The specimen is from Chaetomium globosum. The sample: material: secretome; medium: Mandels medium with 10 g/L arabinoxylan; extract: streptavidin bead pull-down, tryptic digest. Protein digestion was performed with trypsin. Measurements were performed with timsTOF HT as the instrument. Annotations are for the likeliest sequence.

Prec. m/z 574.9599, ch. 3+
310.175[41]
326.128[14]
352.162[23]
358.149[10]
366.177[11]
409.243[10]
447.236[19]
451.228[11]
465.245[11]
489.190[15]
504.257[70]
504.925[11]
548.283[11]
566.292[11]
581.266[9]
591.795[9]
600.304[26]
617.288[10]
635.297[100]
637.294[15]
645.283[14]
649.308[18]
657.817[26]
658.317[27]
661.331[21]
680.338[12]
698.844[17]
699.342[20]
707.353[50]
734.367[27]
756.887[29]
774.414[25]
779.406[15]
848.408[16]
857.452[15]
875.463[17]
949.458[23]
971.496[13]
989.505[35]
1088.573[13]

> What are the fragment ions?
y3 +HYK at 447.24; y4 +G at 504.26; y5 +M at 635.30; y6 +V at 734.37; y7 +N at 848.41; y8 +T at 949.46; y10^2 +HI at 600.30; y11^2 +D at 657.82; y13^2 +VV at 756.89; y13^3 at 504.93; b3 +[Gln->pyro-Glu]-QVV at 310.18; b4 +V at 409.24; b6 +DH at 661.33; b7 +I at 774.41; b8 +T at 875.46; b9 +N at 989.51; b10 +V at 1088.57; b13^2 +MGH at 707.35; y10-NH3^2 at 591.80; y11-NH3^2 at 649.31; b8-H2O at 857.45; b9-H2O at 971.50; b13-NH3^2 at 698.84; internal MGH at 326.13; internal VDH at 352.16; internal GHY at 358.15; internal DHI at 366.18; internal VVDH at 451.23; internal VDHI at 465.25; internal MGHY at 489.19; y11^2+i at 658.32; b13-NH3^2+i at 699.34

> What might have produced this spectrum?
[Gln->pyro-Glu]-QVVVDHITNVMGHYK (confidence 0.99)